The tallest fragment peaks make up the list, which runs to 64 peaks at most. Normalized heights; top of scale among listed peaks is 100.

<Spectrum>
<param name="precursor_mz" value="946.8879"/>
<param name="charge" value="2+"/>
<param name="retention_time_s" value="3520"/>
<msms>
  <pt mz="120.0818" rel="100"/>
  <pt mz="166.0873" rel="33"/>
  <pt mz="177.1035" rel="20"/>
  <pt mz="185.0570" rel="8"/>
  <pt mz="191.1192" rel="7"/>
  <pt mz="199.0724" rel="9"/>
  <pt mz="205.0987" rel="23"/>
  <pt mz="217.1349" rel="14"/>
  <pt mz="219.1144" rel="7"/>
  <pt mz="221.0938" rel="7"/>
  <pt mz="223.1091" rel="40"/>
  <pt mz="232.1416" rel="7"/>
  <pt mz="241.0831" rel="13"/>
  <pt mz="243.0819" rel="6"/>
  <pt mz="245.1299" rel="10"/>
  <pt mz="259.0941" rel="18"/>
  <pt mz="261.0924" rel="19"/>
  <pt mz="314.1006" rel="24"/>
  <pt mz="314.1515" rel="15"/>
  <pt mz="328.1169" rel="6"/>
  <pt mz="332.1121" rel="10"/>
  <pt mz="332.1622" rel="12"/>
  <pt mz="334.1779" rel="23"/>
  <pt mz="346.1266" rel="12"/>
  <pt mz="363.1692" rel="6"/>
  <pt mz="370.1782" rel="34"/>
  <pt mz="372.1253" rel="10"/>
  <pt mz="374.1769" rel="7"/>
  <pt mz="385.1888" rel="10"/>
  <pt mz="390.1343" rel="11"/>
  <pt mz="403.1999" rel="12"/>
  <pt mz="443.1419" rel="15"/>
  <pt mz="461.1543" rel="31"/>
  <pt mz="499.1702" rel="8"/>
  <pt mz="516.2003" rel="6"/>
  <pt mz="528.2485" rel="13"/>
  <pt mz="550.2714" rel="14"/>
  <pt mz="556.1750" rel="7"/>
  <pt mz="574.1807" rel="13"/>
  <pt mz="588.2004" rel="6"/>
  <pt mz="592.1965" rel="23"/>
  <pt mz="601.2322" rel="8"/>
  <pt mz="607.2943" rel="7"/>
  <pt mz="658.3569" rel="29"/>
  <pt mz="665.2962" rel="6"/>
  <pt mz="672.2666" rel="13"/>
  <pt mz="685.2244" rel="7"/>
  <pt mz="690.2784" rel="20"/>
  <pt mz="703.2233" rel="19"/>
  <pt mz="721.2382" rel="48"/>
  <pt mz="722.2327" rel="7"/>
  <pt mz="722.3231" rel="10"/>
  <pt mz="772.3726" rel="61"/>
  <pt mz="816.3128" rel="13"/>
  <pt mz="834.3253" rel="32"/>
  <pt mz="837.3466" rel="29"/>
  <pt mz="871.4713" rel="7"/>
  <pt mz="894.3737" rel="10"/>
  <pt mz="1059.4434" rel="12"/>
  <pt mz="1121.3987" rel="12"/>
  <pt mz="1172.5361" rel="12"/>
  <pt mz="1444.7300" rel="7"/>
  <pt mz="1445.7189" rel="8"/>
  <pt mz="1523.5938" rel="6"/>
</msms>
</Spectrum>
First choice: DSEEMEIDGDPFSAFGF
Match probability: 99%
Theoretical neutral mass: 1891.7458 Da
Explained intensity: 75%
Bonds covered: 10 of 16
Observed mass: 1891.761 Da
Fragment matches: F immonium (120.0818), y1 (166.0873), b2-H2O (185.0570), internal AF-CO (191.1192), y2-H2O (205.0987), internal PF-CO (217.1349), internal AF (219.1144), y2 (223.1091), internal EE-H2O (241.0831), internal EM-H2O (243.0819), internal PF (245.1299), internal EE (259.0941), internal EM (261.0924), b3-H2O (314.1006), internal PFS-H2O (314.1515), internal SEE-H2O (328.1169), b3 (332.1121), internal PFS (332.1622), internal SEE (346.1266), internal SAFG (363.1692), y3 (370.1782), internal EEM-H2O (372.1253), internal MEI (374.1769), internal EEM (390.1343), internal PFSA (403.1999), b4-H2O (443.1419), b4 (461.1543), y5 (528.2485), internal PFSAF (550.2714), b5-H2O (574.1807), b5 (592.1965), internal PFSAFG (607.2943), b6-H2O (703.2233), b6 (721.2382), y7 (772.3726), b7-H2O (816.3128), b7 (834.3253), y10 (1059.4434), b10 (1121.3987), y11 (1172.5361), b14 (1523.5938)

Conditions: Sampled organism(s): Homo sapiens. Fragmentation was carried out by HCD.